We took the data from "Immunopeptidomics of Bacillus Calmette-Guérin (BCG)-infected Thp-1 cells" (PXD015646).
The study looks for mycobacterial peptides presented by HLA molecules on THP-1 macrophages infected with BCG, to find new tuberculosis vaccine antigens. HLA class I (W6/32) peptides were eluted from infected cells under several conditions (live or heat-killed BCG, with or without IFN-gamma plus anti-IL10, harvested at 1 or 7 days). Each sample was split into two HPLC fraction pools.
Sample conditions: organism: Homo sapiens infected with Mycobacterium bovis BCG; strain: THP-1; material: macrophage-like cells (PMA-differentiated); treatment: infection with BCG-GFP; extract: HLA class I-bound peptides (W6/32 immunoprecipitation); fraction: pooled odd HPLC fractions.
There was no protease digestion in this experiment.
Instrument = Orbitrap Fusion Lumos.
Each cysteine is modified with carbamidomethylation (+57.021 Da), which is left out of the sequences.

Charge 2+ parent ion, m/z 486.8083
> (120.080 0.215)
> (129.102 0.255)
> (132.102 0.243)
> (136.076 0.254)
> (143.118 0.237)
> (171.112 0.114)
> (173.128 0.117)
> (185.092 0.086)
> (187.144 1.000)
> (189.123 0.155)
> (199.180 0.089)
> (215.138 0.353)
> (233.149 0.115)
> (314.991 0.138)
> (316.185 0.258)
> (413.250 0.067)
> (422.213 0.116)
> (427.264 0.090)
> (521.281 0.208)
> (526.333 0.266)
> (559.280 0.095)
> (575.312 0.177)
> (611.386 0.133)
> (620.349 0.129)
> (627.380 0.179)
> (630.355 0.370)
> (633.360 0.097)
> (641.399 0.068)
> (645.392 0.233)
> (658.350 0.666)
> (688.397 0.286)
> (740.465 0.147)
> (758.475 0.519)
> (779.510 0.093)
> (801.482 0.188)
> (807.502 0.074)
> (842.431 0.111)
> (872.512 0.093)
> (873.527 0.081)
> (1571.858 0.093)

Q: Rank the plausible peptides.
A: TLLGKQVTL 99%

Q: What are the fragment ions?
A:
a2: 187.144
y7: 758.475
b2: 215.138
y1: 132.102
y6: 645.392
y6-H2O: 627.380
b7: 740.465
y2: 233.149
int(LGKQ): 427.264
b6: 641.399
int(GKQV): 413.250

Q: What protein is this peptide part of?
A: Intermembrane lipid transfer protein VPS13B (VPS13B, Q7Z7G8, Homo sapiens), residues 1165 to 1173.

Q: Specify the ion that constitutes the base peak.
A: The m/z 187.144 peak is a2, meaning the first 2 residues (TL), charge 1+, minus CO.